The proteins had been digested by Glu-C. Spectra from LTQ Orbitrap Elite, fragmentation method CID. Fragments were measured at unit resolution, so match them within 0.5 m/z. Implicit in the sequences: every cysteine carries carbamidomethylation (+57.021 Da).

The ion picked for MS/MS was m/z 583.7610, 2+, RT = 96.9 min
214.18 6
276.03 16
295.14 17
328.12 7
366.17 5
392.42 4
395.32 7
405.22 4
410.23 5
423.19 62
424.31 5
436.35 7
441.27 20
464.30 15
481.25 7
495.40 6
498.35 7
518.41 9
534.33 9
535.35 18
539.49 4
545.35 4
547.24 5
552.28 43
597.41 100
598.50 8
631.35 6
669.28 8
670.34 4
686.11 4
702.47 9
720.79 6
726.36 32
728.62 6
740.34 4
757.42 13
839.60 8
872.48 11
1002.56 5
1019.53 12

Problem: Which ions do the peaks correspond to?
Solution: 295.14 y(2)+, 410.23 y(3)+, 669.28 y(5)+, 726.36 y(6)+, 214.18 b(2)+, 328.12 b(3)+, 441.27 b(4)+, 498.35 b(5)+, 597.41 b(6)+, 757.42 b(7)+, 872.48 b(8)+, 1019.53 b(9)+, 552.28 y(4)-H2O+, 423.19 b(4)-H2O+, 481.25 b(5)-NH3+, 740.34 b(7)-NH3+, 1002.56 b(9)-NH3+, 598.50 b(6)+ isotope, 670.34 y(5)+ isotope

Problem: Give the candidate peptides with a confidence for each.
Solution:
* NVNIGVCDFE (0.99)

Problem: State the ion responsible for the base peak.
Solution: m/z 597.41, ion b(6)+, the first 6 residues (NVNIGV), charge 1+.

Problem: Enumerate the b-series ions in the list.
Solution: b2, b3, b4, b5, b6, b7, b8 and b9.

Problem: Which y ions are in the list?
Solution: y2, y3, y5 and y6.

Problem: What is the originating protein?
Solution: Bifunctional purine biosynthetic protein ADE1 (ade1, P20772), residues 51 to 60.